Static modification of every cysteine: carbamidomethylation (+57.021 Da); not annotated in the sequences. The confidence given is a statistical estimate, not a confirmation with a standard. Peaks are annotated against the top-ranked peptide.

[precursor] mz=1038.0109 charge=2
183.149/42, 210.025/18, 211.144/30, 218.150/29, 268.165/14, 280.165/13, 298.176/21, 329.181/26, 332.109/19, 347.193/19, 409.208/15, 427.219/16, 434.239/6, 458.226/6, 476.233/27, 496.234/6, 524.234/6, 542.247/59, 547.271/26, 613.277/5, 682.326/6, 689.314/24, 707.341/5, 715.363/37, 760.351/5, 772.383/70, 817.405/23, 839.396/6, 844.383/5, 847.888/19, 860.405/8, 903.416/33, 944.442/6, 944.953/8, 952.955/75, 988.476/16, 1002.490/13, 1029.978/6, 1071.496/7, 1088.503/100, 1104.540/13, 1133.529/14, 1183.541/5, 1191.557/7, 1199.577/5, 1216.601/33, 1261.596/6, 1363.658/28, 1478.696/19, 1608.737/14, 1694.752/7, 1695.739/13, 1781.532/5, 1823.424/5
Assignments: {"y_2 +AK": 218.150, "y_3 +E": 347.193, "y_4 +E": 476.233, "y_5 +A": 547.271, "y_7 +PA": 715.363, "y_8 +G": 772.383, "y_9 +M": 903.416, "y_11 +GQ": 1088.503, "y_12 +K": 1216.601, "y_13 +F": 1363.658, "y_14 +D": 1478.696, "y_16 +SE": 1694.752, "y_16(2+)": 847.888, "y_18(2+) +PL": 952.955, "y_19(2+) +A": 988.476, "b_3 +VAP": 268.165, "y_3-H2O": 329.181, "y_4-H2O": 458.226, "y_12-NH3": 1199.577, "y_18-NH3(2+)": 944.442, "int(PL-CO)": 183.149, "int(PL)": 211.144, "int(PLS-H2O)": 280.165, "int(PLS)": 298.176, "int(SED)": 332.109, "int(PLSE)": 427.219, "int(PLSED)": 542.247, "int(PLSEDF)": 689.314}
Matches:
1. VAPLSEDFKGQMGPAAEEAK (0.99)
Elemental formula: C90H143N23O31S
Calculated mass: 2074.0041 Da
Error: +1.5 ppm
Bonds covered: 15 of 19
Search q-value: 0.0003
Order not shown by the fragments: S5-E6, G10-Q11, P14-A15, A19-K20

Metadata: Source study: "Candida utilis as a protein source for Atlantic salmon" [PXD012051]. The sample was obtained from Salmo salar. Digested with trypsin. Measurements were performed with Q Exactive as the instrument.